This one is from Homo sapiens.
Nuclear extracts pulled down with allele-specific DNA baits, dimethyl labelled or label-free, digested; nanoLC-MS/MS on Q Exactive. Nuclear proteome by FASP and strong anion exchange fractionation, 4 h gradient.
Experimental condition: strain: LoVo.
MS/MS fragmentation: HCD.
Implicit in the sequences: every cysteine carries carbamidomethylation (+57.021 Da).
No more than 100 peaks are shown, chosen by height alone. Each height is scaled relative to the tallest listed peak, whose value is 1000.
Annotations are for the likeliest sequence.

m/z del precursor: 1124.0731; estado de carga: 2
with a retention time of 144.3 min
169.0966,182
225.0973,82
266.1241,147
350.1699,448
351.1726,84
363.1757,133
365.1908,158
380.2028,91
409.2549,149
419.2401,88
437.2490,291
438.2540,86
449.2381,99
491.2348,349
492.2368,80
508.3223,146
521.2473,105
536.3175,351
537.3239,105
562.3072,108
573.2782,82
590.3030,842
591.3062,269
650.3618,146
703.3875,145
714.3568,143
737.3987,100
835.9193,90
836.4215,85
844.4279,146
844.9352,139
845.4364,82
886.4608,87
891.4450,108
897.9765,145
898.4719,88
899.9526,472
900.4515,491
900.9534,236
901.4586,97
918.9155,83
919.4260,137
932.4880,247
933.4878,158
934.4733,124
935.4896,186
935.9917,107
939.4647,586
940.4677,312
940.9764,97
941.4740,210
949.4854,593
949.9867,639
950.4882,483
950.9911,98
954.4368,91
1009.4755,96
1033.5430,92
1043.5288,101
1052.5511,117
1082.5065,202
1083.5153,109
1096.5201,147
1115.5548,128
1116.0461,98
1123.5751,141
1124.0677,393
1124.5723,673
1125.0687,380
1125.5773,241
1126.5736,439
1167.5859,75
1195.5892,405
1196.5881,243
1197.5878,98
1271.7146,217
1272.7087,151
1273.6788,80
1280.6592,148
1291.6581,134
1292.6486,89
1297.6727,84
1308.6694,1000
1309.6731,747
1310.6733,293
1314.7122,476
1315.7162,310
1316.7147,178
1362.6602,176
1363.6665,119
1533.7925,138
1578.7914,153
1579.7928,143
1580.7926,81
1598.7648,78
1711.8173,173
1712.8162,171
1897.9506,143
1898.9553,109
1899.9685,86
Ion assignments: [(169.0966, "int PA"), (225.0973, "int SH"), (266.1241, "int QH"), (350.1699, "y3"), (351.1726, "y3 iso1"), (363.1757, "int PQH"), (365.1908, "int HQV"), (409.2549, "a4"), (419.2401, "b4-H2O"), (437.2490, "b4"), (438.2540, "b4 iso1"), (449.2381, "y4"), (491.2348, "int PQHQ"), (492.2368, "int PQHQ iso1"), (508.3223, "a5"), (536.3175, "b5"), (537.3239, "b5 iso1"), (590.3030, "int PQHQV"), (591.3062, "int PQHQV iso1"), (650.3618, "b6"), (714.3568, "y6"), (737.3987, "b7"), (835.9193, "b15++"), (836.4215, "b15++ iso1"), (891.4450, "b16-NH3++"), (899.9526, "b16++"), (900.4515, "b16++ iso1"), (900.9534, "b16++ iso2"), (901.4586, "b16++ iso3"), (939.4647, "y8"), (940.4677, "y8 iso1"), (941.4740, "y8 iso2"), (949.4854, "b17++"), (949.9867, "b17++ iso1"), (950.4882, "b17++ iso2"), (950.9911, "b17++ iso3"), (954.4368, "b9"), (1009.4755, "y18-NH3++"), (1033.5430, "b19++"), (1052.5511, "y9"), (1082.5065, "b10"), (1083.5153, "b10 iso1"), (1115.5548, "parent-NH3++"), (1124.0677, "parent++"), (1124.5723, "parent++ iso1"), (1125.0687, "parent++ iso2"), (1125.5773, "parent++ iso3"), (1167.5859, "a11"), (1195.5892, "b11"), (1196.5881, "b11 iso1"), (1197.5878, "b11 iso2"), (1291.6581, "b12-NH3"), (1308.6694, "b12"), (1309.6731, "b12 iso1"), (1310.6733, "b12 iso2"), (1533.7925, "b14"), (1711.8173, "y15"), (1712.8162, "y15 iso1"), (1897.9506, "b17"), (1898.9553, "b17 iso1"), (1899.9685, "b17 iso2")]
Sequences that fit: {"VLSHVNSGCQLLPQHQVPAY": "99%"}
Modifications: only the fixed ones | Molecular formula: C99H155N29O29S | Precursor error: +2.2 ppm | Explained intensity: 73% | Bonds covered: 13 of 19 | Taxon: Homo sapiens | Observed mass: 2246.132 Da | Residues the ladder does not order: V1-H4, G8-C9, P13-Q14, P18-A19